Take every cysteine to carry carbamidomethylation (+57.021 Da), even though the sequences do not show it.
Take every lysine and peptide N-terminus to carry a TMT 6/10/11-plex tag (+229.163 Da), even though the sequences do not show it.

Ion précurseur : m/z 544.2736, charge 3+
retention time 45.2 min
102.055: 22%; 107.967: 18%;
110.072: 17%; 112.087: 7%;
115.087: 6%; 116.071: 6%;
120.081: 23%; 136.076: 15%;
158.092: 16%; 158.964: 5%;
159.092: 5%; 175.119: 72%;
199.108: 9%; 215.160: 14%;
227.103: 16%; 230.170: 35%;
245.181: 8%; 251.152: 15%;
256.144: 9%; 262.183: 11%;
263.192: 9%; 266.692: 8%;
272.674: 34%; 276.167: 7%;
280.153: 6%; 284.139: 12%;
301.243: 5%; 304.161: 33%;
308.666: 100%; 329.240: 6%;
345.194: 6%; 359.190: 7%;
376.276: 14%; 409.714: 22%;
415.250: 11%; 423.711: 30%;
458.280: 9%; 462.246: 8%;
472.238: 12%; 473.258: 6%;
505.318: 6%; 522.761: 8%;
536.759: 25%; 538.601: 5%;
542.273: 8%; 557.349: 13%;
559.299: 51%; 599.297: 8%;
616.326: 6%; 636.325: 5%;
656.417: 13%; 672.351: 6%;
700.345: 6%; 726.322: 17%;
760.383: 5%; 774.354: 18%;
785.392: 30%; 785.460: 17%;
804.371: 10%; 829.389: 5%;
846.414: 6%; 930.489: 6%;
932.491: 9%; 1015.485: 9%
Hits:
1. RDDTEPEPWTR: 90%
Mods: only the fixed ones
Chemical formula: C67[13C]4H108N19[15N]O24
Error: +2.4 ppm
Share of listed intensity explained: 57%
Residues the ladder does not order: R1-D2
Fragment matches:
102.06: E immonium
112.09: R-NH3 immonium
158.09: y1-NH3
159.09: W immonium
175.12: y1
199.11: internal-EP-CO
227.10: internal-EP
230.17: intact tag
251.15: b2 2+
256.14: internal-PW-CO
276.17: y2
280.15: y4 2+
284.14: internal-PW
308.67: b3 2+
359.19: b4 2+
423.71: b5 2+
462.25: y3
472.24: b6 2+
536.76: b7 2+
538.60: parent-NH3 3+
542.27: y4-NH3
559.30: y4
599.30: b3-NH3
616.33: b3
700.35: b4-NH3
785.39: y6
829.39: b5-NH3
846.41: b5
1015.49: y8

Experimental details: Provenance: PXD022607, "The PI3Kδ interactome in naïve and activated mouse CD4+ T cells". Taxonomy: Mus musculus. Recorded for this sample: material: CD4+ T cell blasts; extract: streptavidin affinity purification; mixed: p110δ-AviTag vs control pull-down, unstimulated vs TCR-stimulated. The proteins had been digested by trypsin. The measurements used Q Exactive Plus as the mass spectrometer and HCD for fragmentation.